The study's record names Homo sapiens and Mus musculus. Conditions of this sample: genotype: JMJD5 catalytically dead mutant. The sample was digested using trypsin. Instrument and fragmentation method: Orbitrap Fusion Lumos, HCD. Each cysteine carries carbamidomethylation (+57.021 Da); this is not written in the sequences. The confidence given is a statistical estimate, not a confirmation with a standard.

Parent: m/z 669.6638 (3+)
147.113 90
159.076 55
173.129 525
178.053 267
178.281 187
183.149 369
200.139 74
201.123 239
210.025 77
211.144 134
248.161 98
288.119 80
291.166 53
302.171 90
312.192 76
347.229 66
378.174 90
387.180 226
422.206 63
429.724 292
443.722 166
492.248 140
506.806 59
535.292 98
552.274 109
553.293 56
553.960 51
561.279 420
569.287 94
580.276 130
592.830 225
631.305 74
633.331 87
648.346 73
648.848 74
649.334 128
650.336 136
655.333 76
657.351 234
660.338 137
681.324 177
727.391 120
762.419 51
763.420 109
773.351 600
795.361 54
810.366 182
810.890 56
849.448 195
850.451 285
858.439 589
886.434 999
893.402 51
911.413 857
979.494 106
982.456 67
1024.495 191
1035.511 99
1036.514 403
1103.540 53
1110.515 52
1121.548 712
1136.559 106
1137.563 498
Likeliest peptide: MRHGFSGIPITETGTMGSK
Confidence in the match: 0.99
Mods: none
Elemental formula: C85H139N25O27S2
Precursor error: -0.9 ppm
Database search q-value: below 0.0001
From protein: Inosine-5'-monophosphate dehydrogenase 1 (IMPDH1, P20839)
Position in protein: 135-153
Order not fixed by the main ion series: M1-G7, G14-T15, G17-S18
What each peak is: y1 +K = 147.113 | y3 +GS = 291.166 | y4 +M = 422.206 | y6 +GT = 580.276 | y7 +T = 681.324 | y8 +E = 810.366 | y9 +T = 911.413 | y10 +I = 1024.495 | y11 +P = 1121.548 | y11++ = 561.279 | b7 = 773.351 | b7++ = 387.180 | b8 +I = 886.434 | b8++ = 443.722 | b9++ +P = 492.248 | y9-H2O = 893.402 | y11-H2O = 1103.540 | y11-H2O++ = 552.274 | b7-H2O++ = 378.174 | a8 = 858.439 | int(TG) = 159.076 | int(IP-CO) = 183.149 | int(IP) = 211.144 | int(ETG) = 288.119 | int(PIT) = 312.192